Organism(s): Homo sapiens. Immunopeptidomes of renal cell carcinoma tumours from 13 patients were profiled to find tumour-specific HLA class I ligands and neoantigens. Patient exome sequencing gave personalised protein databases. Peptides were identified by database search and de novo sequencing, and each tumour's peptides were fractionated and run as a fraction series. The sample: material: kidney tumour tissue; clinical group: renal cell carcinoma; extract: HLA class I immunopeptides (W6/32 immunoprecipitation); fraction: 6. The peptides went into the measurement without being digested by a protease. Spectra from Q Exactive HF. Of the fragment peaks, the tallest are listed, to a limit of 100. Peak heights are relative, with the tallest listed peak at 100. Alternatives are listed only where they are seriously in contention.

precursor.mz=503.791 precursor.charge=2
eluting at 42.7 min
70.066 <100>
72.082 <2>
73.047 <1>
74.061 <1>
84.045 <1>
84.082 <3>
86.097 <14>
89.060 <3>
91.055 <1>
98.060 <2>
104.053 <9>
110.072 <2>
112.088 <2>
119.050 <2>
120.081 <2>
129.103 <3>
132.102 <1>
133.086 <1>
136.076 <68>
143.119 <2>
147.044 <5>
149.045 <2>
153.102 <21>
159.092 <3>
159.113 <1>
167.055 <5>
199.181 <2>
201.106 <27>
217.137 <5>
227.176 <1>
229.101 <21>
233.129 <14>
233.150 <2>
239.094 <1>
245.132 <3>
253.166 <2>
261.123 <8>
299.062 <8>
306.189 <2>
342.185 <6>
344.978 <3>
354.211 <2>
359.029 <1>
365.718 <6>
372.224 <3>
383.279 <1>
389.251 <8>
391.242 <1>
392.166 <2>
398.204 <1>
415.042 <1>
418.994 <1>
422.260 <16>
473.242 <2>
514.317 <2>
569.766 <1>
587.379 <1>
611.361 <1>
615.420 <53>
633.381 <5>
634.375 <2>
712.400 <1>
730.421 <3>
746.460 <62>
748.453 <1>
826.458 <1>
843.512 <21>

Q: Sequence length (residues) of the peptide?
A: Its length is 8 residues.

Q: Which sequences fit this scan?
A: YPMLIRTI, probability 0.98

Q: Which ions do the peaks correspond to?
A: imm P 70.066, imm T 74.061, imm L/I 86.097, imm M 104.053, imm R-NH3 112.088, y1 132.102, imm Y 136.076, LI-CO internal 199.181, PM-CO internal 201.106, ML-CO internal 217.137, LI internal 227.176, PM internal 229.101, a2 233.129, y2 233.150, ML internal 245.132, b2 261.123, PML internal 342.185, y3-NH3 372.224, LIR internal 383.279, y3 389.251, b3 392.166, y7²⁺ 422.260, MLIR internal 514.317, y5 615.420, y6 746.460, y7 843.512

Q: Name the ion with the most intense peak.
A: The identity of the m/z 70.066 peak is imm P: the immonium ion of proline.

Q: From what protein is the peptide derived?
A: DnaJ homolog subfamily C member 13 (DNAJC13, O75165), residues 1395 to 1402.

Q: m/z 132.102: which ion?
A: m/z 132.102 is y1: the last residue (I), charge 1+.